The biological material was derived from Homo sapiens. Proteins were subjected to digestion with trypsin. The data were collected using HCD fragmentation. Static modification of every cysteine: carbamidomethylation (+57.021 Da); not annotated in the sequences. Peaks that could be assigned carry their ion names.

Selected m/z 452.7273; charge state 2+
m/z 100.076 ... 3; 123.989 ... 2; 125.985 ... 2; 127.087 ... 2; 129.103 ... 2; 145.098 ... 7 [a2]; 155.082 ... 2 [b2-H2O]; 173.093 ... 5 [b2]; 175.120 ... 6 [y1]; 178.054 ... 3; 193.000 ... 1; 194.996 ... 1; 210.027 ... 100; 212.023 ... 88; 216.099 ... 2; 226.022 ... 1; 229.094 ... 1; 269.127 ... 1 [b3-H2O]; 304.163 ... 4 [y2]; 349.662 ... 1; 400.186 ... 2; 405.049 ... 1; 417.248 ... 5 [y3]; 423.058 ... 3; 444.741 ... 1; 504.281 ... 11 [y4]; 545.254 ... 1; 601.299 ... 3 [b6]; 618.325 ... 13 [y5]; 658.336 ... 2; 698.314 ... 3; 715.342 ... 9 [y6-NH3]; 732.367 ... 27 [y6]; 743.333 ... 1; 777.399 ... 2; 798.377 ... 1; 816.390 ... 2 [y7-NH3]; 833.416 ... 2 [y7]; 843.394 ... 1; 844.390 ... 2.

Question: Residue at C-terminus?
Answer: Arginine, symbol R.

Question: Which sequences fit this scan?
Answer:
#1 ATNNSLER 0.99

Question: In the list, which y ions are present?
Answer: y1, y2, y3, y4, y5, y6 and y7.

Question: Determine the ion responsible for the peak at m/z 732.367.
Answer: The peak at m/z 732.367 belongs to y6, i.e. the last 6 residues (NNSLER), charge 1+.

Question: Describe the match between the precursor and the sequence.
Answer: The deviation from the calculated m/z of 452.7278 is -1.1 ppm.